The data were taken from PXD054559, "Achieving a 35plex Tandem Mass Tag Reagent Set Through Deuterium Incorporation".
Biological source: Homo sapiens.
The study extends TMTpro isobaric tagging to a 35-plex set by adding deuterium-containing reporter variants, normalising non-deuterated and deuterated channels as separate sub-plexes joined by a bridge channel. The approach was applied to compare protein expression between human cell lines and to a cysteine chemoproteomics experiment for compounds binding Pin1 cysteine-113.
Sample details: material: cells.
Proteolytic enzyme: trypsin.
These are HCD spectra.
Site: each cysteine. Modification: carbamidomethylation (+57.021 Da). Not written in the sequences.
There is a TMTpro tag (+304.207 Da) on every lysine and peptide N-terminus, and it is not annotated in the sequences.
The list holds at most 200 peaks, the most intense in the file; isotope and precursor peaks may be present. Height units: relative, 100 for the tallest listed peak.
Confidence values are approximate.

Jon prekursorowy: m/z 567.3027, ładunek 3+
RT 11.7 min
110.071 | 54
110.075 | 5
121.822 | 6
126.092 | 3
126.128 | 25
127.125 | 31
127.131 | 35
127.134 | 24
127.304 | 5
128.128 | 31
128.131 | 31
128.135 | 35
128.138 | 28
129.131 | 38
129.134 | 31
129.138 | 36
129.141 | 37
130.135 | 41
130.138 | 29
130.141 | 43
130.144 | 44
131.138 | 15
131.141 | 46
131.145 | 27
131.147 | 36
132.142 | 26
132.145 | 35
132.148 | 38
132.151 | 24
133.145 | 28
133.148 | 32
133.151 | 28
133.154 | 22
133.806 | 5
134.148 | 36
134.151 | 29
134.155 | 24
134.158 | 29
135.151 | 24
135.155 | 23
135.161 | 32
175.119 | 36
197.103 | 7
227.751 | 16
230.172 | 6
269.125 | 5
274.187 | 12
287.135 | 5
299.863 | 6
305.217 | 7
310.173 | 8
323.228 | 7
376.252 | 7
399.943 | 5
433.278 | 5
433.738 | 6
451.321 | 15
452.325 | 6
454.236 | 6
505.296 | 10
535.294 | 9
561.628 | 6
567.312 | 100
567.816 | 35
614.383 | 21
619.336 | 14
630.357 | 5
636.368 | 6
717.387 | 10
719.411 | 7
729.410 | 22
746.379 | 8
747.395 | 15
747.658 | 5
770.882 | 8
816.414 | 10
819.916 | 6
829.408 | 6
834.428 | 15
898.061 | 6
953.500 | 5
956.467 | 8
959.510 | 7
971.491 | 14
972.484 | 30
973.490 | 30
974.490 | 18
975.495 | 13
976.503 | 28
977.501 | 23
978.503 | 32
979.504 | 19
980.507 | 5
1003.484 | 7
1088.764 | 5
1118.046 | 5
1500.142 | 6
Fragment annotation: 110.071 Imm-H | 126.128 reporter | 127.125 reporter | 127.131 reporter | 127.134 reporter | 128.128 reporter | 128.131 reporter | 128.135 reporter | 128.138 reporter | 129.131 reporter | 129.134 reporter | 129.138 reporter | 129.141 reporter | 130.135 reporter | 130.138 reporter | 130.141 reporter | 130.144 reporter | 131.138 reporter | 131.141 reporter | 131.145 reporter | 131.147 reporter | 132.142 reporter | 132.145 reporter | 132.148 reporter | 132.151 reporter | 133.145 reporter | 133.148 reporter | 133.151 reporter | 133.154 reporter | 134.148 reporter | 134.151 reporter | 134.155 reporter | 134.158 reporter | 135.151 reporter | 135.155 reporter | 135.161 reporter | 305.217 tag ion | 376.252 b1 | 433.738 y4²⁺ | 451.321 y1 | 452.325 y1 13C | 505.296 b2 | 561.628 precursor-NH3³⁺ | 614.383 y2 | 619.336 b3 | 729.410 y3 | 747.395 b4 | 816.414 b5-H2O | 834.428 b5 | 953.500 y5 | 971.491 b6
Peptide matches:
1. AENQSHDYK, almost certain
Formula: C61[13C]14H116N16[15N]4O24
Precursor mass error: +2.4 ppm
Matched intensity: 69%
Bond coverage: 8 of 8
From protein: Telomere-associated protein RIF1 (RIF1, Q5UIP0)
Position in protein: 1597-1605
Species: Homo sapiens